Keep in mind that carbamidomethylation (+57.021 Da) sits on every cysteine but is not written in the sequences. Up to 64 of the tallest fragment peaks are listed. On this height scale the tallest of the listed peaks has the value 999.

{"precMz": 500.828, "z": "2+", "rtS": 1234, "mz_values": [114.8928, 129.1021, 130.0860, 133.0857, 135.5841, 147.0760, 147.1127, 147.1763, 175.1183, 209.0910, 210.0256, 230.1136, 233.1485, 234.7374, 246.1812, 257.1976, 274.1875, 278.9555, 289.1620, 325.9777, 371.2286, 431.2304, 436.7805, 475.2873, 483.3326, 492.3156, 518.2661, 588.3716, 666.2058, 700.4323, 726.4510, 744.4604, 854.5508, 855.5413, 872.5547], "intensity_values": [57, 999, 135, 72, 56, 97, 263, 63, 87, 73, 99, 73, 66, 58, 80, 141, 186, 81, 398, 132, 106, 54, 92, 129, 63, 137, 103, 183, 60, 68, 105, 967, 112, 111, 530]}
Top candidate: KKGVITQVK
Posterior probability: 0.99
Monoisotopic mass: 999.6441 Da
Intensity explained: 67%
Backbone bonds with an ion: 6 of 8
Identified fragments:
| m/z | ion |
|---|---|
| 147.1127 | y1+ |
| 246.1812 | y2+ |
| 475.2873 | y4+ |
| 588.3716 | y5+ |
| 744.4604 | y7+ |
| 872.5547 | y8+ |
| 436.7805 | y8++ |
| 257.1976 | b2+ |
| 854.5508 | b8+ |
| 129.1021 | y1-H2O+ |
| 130.0860 | y1-NH3+ |
| 726.4510 | y7-H2O+ |
| 492.3156 | precursor-NH3++ |
| 230.1136 | internal TQ |
| 371.2286 | internal GVIT |

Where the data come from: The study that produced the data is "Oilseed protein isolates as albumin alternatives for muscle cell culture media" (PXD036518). Protein digestion was performed with trypsin. Tandem mass spectra were obtained on Orbitrap Exploris 480 by means of HCD fragmentation.